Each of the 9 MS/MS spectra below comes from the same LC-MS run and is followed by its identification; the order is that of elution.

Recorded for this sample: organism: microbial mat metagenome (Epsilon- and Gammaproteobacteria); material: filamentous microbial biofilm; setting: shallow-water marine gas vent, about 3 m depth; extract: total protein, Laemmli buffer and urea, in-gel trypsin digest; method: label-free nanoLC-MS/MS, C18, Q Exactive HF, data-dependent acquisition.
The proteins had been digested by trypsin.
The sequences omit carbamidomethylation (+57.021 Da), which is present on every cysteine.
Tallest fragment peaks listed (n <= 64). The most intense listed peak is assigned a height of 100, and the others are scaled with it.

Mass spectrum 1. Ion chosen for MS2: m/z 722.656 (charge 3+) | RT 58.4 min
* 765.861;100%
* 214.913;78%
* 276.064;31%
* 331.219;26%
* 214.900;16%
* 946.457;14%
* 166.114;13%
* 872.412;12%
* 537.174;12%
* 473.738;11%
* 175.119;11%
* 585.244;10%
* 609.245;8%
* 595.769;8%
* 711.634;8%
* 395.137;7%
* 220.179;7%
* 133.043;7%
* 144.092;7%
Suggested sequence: CDFNVPKDEDGNITDDRR (90%)
Theoretical neutral mass: 2164.9444 Da | Bonds covered: 8 of 17
Identified fragments: a(1)+ = 133.043, y(2)++ = 166.114, y(1)+ = 175.119, b(2)+ = 276.064, y(2)+ = 331.219, a(3)+ = 395.137, y(8)++ = 473.738, b(4)+ = 537.174, y(10)++ = 595.769, y(13)++ = 765.861, y(15)++ = 872.412, y(8)+ = 946.457

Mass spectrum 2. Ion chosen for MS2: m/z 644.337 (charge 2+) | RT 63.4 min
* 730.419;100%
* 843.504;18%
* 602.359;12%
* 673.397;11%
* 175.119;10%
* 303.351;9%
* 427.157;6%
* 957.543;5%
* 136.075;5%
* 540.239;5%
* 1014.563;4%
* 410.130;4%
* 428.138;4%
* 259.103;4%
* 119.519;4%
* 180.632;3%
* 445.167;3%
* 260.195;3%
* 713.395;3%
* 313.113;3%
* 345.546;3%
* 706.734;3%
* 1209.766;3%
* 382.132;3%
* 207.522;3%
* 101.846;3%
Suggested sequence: EGSGNIGATNVLR (99%)
Theoretical neutral mass: 1286.6579 Da | Bonds covered: 7 of 12
Identified fragments: y(1)+ = 175.119, internal-SGN = 259.103, b(4)-H2O+ = 313.113, b(5)-H2O+ = 427.157, b(5)-NH3+ = 428.138, b(5)+ = 445.167, b(6)-H2O+ = 540.239, y(5)+ = 602.359, y(6)+ = 673.397, y(7)-NH3+ = 713.395, y(7)+ = 730.419, y(8)+ = 843.504, y(9)+ = 957.543, y(10)+ = 1014.563

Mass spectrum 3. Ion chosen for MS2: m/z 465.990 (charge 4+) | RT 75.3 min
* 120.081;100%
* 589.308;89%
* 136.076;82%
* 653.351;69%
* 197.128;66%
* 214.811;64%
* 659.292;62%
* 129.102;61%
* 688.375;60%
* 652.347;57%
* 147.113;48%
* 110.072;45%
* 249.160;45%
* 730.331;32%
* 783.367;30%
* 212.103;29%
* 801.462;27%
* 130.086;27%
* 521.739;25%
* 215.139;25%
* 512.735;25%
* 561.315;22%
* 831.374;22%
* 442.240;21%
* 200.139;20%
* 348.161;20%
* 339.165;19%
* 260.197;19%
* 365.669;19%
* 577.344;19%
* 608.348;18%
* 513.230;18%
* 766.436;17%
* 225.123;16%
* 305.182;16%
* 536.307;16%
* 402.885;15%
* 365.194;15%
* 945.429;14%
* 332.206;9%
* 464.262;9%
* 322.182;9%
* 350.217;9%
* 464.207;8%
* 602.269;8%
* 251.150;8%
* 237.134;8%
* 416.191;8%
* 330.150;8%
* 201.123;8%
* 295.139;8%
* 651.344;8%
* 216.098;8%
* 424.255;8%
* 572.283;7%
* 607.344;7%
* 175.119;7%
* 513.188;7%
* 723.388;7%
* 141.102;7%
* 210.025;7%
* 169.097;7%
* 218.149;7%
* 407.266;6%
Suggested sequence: ELNIHVLPNTAGCHSAK (99%)
Theoretical neutral mass: 1859.9312 Da | Bonds covered: 10 of 16
Identified fragments: H immonium = 110.072, y(1)-H2O+ = 129.102, y(1)-NH3+ = 130.086, y(1)+ = 147.113, y(2)-H2O+ = 200.139, y(2)-NH3+ = 201.123, internal-PN = 212.103, a(2)+ = 215.139, internal-NT = 216.098, y(2)+ = 218.149, b(2)-H2O+ = 225.123, internal-HV = 237.134, internal-IH = 251.150, y(3)+ = 305.182, y(6)++ = 330.150, b(3)-H2O+ = 339.165, y(10)+++ = 348.161, internal-IHV = 350.217, internal-NIH = 365.194, y(7)++ = 365.669, y(8)++ = 416.191, internal-VLPN = 424.255, y(4)+ = 442.240, y(9)-H2O++ = 464.207, internal-NIHV = 464.262, y(10)-H2O++ = 512.735, y(10)-NH3++ = 513.230, y(10)++ = 521.739, b(16)+++ = 572.283, b(5)-H2O+ = 589.308, y(5)+ = 602.269, y(6)+ = 659.292, b(6)-H2O+ = 688.375, y(7)+ = 730.331, b(7)-H2O+ = 801.462, y(8)+ = 831.374, y(9)+ = 945.429

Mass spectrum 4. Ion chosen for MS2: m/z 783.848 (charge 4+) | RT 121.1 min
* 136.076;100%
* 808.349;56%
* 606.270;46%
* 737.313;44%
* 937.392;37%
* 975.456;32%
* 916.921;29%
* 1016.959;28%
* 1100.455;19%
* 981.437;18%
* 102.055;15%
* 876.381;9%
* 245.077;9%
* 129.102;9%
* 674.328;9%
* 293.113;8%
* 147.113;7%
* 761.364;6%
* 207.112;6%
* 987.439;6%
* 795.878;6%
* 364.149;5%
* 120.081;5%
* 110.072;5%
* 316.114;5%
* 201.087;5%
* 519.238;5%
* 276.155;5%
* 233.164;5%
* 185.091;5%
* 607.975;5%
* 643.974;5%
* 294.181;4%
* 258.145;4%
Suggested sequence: FIEHFSDVKIEDEGADEAYEAMSNEEK (99%)
Theoretical neutral mass: 3131.3554 Da | Bonds covered: 14 of 26
Identified fragments: E immonium = 102.055, H immonium = 110.072, F immonium = 120.081, y(1)-H2O+ = 129.102, Y immonium = 136.076, y(1)+ = 147.113, internal-EA = 201.087, a(2)+ = 233.164, internal-ED = 245.077, y(2)-H2O+ = 258.145, y(2)+ = 276.155, internal-YE = 293.113, internal-ADE = 316.114, internal-EAY = 364.149, y(4)+ = 519.238, y(5)+ = 606.270, b(5)+ = 674.328, y(6)+ = 737.313, b(6)+ = 761.364, y(7)+ = 808.349, b(7)+ = 876.381, b(16)++ = 916.921, y(8)+ = 937.392, b(8)+ = 975.456, b(17)++ = 981.437, b(18)++ = 1016.959, y(9)+ = 1100.455

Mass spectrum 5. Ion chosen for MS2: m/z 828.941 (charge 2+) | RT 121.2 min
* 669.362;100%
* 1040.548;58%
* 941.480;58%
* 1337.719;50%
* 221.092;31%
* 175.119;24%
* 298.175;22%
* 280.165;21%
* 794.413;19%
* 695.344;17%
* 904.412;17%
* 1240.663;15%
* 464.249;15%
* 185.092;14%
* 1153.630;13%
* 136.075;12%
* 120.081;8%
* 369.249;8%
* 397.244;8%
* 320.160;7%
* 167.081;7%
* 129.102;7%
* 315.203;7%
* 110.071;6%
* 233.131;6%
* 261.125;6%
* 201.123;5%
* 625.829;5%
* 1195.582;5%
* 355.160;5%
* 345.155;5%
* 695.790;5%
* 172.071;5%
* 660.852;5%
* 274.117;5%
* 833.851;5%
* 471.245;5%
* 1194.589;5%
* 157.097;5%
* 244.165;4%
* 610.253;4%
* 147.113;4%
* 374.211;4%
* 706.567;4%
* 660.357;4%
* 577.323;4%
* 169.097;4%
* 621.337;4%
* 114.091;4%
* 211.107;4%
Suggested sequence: YGVPSIVFVNKYDR (99%)
Theoretical neutral mass: 1655.8671 Da | Bonds covered: 9 of 13
Identified fragments: F immonium = 120.081, internal-GV-CO = 129.102, Y immonium = 136.075, internal-GV = 157.097, internal-PS-H2O = 167.081, y(1)+ = 175.119, internal-PS = 185.092, internal-SI = 201.123, b(2)+ = 221.092, internal-PSI-H2O = 280.165, internal-PSI = 298.175, b(3)+ = 320.160, internal-VPSI = 397.244, y(7)++ = 471.245, y(9)++ = 577.323, y(11)-H2O++ = 660.357, y(11)-NH3++ = 660.852, y(11)++ = 669.362, y(5)+ = 695.344, y(6)+ = 794.413, y(7)+ = 941.480, y(8)+ = 1040.548, y(9)+ = 1153.630, y(10)+ = 1240.663, y(11)+ = 1337.719

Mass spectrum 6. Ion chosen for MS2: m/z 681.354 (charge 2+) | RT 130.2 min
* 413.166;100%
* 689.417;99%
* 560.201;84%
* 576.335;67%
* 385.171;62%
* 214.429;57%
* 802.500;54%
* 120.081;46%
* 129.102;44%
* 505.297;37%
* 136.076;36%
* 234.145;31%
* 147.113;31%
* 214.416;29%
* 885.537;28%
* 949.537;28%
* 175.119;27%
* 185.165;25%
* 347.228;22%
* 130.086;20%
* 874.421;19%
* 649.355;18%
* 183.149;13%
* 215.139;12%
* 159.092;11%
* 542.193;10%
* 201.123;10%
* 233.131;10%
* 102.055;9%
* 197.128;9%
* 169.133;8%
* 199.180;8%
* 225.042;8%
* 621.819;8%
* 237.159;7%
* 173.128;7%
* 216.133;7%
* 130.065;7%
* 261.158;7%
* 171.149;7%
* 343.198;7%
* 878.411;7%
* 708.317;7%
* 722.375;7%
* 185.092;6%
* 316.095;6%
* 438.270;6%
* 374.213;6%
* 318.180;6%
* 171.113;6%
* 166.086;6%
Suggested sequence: [Gln->pyro-Glu]-QSDVM[Oxidation]ILAGTLSK (99%)
Theoretical neutral mass: 1360.6908 Da | Bonds covered: 8 of 12
Identified fragments: y(1)-H2O+ = 129.102, y(1)-NH3+ = 130.086, y(1)+ = 147.113, internal-LS-CO = 173.128, internal-TL-H2O = 197.128, internal-LS = 201.123, internal-TL = 215.139, y(2)-H2O+ = 216.133, y(2)+ = 234.145, internal-LAGT = 343.198, y(3)+ = 347.228, a(4)+ = 385.171, b(4)+ = 413.166, y(5)+ = 505.297, b(5)-H2O+ = 542.193, b(5)+ = 560.201, y(6)+ = 576.335, prec-CH4SO++ = 649.355, y(7)+ = 689.417, b(7)-CH4SO+ = 722.375, y(8)+ = 802.500, y(9)-CH4SO+ = 885.537, y(9)+ = 949.537

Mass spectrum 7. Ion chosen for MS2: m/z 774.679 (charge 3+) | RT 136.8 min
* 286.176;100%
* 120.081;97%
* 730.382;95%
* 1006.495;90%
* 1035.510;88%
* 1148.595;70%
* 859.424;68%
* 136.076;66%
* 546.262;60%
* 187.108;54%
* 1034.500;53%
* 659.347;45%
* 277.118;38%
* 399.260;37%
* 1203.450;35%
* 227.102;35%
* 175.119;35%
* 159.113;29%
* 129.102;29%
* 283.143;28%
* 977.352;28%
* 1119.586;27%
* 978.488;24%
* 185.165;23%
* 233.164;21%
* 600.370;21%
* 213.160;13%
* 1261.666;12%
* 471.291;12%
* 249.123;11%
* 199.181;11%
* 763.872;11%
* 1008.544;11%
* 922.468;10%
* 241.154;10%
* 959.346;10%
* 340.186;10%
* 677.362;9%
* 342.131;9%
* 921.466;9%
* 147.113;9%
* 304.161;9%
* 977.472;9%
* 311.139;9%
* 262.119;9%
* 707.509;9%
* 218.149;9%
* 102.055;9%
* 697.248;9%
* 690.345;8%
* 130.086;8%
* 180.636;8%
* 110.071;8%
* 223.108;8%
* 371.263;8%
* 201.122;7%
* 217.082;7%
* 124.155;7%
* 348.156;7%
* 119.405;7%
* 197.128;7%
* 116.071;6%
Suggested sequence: SYSM[Oxidation]ETFDPEIFEAINQER (99%)
Theoretical neutral mass: 2321.0158 Da | Bonds covered: 9 of 18
Identified fragments: E immonium = 102.055, F immonium = 120.081, Y immonium = 136.076, y(1)+ = 175.119, a(2)+ = 223.108, internal-PE = 227.102, internal-TF = 249.123, internal-FE = 277.118, y(2)+ = 304.161, internal-PEI = 340.186, internal-DPE = 342.131, internal-FEA = 348.156, y(4)+ = 546.262, y(5)+ = 659.347, b(6)-H2O+ = 697.248, y(6)+ = 730.382, y(7)+ = 859.424, b(8)-H2O+ = 959.346, b(8)+ = 977.352, y(8)+ = 1006.495, y(9)+ = 1119.586, b(10)+ = 1203.450
Probable second peptide in the scan: SVVIIGGGWGGLTMAK (2+, m/z 773.43): y(1)+ = 147.113, b(2)+ = 187.108, y(2)+ = 218.149, b(3)+ = 286.176, b(4)+ = 399.260, y(7)+ = 677.362, y(11)+ = 1034.500

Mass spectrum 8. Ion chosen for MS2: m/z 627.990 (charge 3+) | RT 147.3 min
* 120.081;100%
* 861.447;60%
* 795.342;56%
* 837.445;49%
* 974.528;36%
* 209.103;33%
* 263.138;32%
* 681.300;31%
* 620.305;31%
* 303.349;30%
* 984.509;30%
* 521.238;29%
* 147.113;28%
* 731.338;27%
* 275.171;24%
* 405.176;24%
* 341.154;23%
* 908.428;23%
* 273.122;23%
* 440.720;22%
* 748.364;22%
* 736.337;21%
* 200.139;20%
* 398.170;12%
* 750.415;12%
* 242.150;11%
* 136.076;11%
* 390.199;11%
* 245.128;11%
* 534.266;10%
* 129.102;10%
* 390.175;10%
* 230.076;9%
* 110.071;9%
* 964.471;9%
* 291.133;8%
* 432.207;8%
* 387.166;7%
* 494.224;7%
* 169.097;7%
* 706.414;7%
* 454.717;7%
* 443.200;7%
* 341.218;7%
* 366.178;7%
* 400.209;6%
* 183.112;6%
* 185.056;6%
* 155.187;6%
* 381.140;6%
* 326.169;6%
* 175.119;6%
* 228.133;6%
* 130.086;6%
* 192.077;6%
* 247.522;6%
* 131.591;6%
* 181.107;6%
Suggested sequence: AHPDIM[Oxidation]NILLQVMDGAK (99%)
Theoretical neutral mass: 1880.9488 Da | Bonds covered: 12 of 16
Identified fragments: H immonium = 110.071, y(1)-H2O+ = 129.102, y(1)-NH3+ = 130.086, y(1)+ = 147.113, a(2)+ = 181.107, y(2)-H2O+ = 200.139, b(2)+ = 209.103, internal-NI = 228.133, internal-LQ = 242.150, y(3)+ = 275.171, internal-PDI = 326.169, b(6)++ = 341.154, internal-NIL = 341.218, y(4)+ = 390.199, b(8)++ = 454.717, y(5)+ = 521.238, b(5)+ = 534.266, y(6)+ = 620.305, b(6)+ = 681.300, y(7)-NH3+ = 731.338, y(7)+ = 748.364, b(7)+ = 795.342, y(8)+ = 861.447, b(8)+ = 908.428, y(9)+ = 974.528

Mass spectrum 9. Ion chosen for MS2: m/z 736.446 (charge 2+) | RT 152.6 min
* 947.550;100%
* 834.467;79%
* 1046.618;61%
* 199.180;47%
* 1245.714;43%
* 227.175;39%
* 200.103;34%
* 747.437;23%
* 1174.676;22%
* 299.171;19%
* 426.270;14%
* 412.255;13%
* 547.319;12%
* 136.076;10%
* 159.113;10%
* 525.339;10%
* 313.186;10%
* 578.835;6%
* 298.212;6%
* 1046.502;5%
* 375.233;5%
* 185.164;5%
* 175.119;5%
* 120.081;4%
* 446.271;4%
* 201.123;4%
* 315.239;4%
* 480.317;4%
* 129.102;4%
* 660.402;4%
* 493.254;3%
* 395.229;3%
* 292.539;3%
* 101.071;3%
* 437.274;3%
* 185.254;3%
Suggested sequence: LIAQVISSITASLR (99%)
Theoretical neutral mass: 1470.8770 Da | Bonds covered: 11 of 13
Identified fragments: Q immonium = 101.071, y(1)+ = 175.119, a(2)+ = 199.180, internal-AQ = 200.103, internal-IS = 201.123, b(2)+ = 227.175, b(3)+ = 298.212, internal-AQV = 299.171, internal-IAQ = 313.186, y(3)+ = 375.233, internal-IAQV = 412.255, b(4)+ = 426.270, y(4)+ = 446.271, b(5)+ = 525.339, y(5)+ = 547.319, y(11)-H2O++ = 578.835, y(6)+ = 660.402, y(7)+ = 747.437, y(8)+ = 834.467, y(9)+ = 947.550, y(10)+ = 1046.618, y(11)+ = 1174.676, y(12)+ = 1245.714